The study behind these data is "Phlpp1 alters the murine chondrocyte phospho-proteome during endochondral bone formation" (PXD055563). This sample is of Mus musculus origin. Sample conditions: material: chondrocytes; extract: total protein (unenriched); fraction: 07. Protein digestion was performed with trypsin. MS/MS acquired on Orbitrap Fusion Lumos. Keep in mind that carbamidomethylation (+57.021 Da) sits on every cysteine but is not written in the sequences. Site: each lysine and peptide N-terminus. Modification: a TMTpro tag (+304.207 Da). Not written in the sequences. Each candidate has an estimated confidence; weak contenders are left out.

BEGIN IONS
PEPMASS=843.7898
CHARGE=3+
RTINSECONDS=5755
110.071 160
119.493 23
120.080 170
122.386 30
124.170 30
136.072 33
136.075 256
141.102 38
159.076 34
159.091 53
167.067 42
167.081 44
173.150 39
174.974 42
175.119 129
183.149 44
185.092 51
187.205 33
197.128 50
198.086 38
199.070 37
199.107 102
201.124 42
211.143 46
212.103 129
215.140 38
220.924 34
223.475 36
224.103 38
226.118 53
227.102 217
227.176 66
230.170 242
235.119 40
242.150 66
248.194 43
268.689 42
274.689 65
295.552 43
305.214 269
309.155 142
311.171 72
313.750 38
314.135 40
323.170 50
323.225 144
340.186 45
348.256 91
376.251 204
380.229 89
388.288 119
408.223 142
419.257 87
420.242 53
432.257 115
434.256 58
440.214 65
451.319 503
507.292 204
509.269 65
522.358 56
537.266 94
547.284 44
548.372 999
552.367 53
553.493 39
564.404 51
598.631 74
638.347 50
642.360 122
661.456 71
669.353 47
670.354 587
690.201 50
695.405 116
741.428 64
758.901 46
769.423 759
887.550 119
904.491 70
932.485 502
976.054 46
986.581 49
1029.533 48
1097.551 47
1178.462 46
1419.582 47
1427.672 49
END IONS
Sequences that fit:
1) AMYVYPPNVESSPELPK, probability 99%
Mods: only the fixed ones | Molecular formula: C104[13C]14H183N21[15N]4O33S | Calculated monoisotopic mass: 2528.3482 Da | Protein: Phosphatidylinositol 4,5-bisphosphate 3-kinase catalytic subunit alpha isoform (Pik3ca, P42337) | Location: 163-179 | Organism: Mus musculus | Neutral mass: 2528.348 Da | Order not shown by the fragments: P7-S12, P13-E14
Fragment matches: immonium Y (136.075); int. SP-18 (167.081); int. LP-28 (183.149); int. SP (185.092); int. PE-28 (199.107); int. LP (211.143); int. PN (212.103); int. PE (227.102); y2^2 (274.689); cleaved tag (305.214); int. PPN (309.155); int. PNV (311.171); int. SPE (314.135); int. PEL (340.186); a1 (348.256); b1 (376.251); int. PPNV (408.223); int. PNVE (440.214); y1 (451.319); b2 (507.292); int. PPNVE (537.266); y2 (548.372); a3 (642.360); y3 (661.456); b3 (670.354); a4 (741.428); b4 (769.423); y5 (887.550); a5 (904.491); b5 (932.485); b6 (1029.533)